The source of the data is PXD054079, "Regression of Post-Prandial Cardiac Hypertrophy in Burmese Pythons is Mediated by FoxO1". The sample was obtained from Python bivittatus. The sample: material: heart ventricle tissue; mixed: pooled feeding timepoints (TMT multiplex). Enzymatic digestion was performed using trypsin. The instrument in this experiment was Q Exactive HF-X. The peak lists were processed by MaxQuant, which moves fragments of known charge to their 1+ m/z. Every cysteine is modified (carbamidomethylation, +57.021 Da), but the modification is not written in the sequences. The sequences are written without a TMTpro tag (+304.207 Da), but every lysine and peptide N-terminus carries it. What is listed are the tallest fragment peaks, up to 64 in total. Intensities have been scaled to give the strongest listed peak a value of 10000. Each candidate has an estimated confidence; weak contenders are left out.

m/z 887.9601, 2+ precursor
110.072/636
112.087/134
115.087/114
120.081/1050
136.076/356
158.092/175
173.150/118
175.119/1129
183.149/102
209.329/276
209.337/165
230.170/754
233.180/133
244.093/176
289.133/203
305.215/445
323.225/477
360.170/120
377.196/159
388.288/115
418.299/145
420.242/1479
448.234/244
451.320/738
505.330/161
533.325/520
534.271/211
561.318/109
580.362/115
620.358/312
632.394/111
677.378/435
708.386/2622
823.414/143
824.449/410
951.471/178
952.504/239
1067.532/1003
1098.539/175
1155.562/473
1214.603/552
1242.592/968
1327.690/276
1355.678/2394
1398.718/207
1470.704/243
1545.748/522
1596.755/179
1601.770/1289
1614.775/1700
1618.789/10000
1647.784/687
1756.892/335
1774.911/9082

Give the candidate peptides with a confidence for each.
DISGFQDFIAAMR, confident

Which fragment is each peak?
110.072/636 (n/a)
112.087/134 (R-NH3 immonium)
115.087/114 (n/a)
120.081/1050 (F immonium)
136.076/356 (n/a)
158.092/175 (y1-NH3+)
173.150/118 (n/a)
175.119/1129 (y1+)
183.149/102 (n/a)
209.329/276 (n/a)
209.337/165 (n/a)
230.170/754 (n/a)
233.180/133 (n/a)
244.093/176 (n/a)
289.133/203 (y2-NH3+)
305.215/445 (intact tag)
323.225/477 (n/a)
360.170/120 (y3-NH3+)
377.196/159 (y3+)
388.288/115 (n/a)
418.299/145 (n/a)
420.242/1479 (b1+)
448.234/244 (y4+)
451.320/738 (n/a)
505.330/161 (a2+)
533.325/520 (b2+)
534.271/211 (n/a)
561.318/109 (y5+)
580.362/115 (n/a)
620.358/312 (b3+)
632.394/111 (n/a)
677.378/435 (b4+)
708.386/2622 (y6+)
823.414/143 (y7+)
824.449/410 (b5+)
951.471/178 (y8+)
952.504/239 (b6+)
1067.532/1003 (b7+)
1098.539/175 (y9+)
1155.562/473 (y10+)
1214.603/552 (b8+)
1242.592/968 (y11+)
1327.690/276 (b9+)
1355.678/2394 (y12+)
1398.718/207 (b10+)
1470.704/243 (n/a)
1545.748/522 (n/a)
1596.755/179 (n/a)
1601.770/1289 (n/a)
1614.775/1700 (n/a)
1618.789/10000 (n/a)
1647.784/687 (n/a)
1756.892/335 (n/a)
1774.911/9082 (precursor+)

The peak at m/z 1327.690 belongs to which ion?
The peak at m/z 1327.690 belongs to b9+, i.e. the first 9 residues (DISGFQDFI), charge 1+.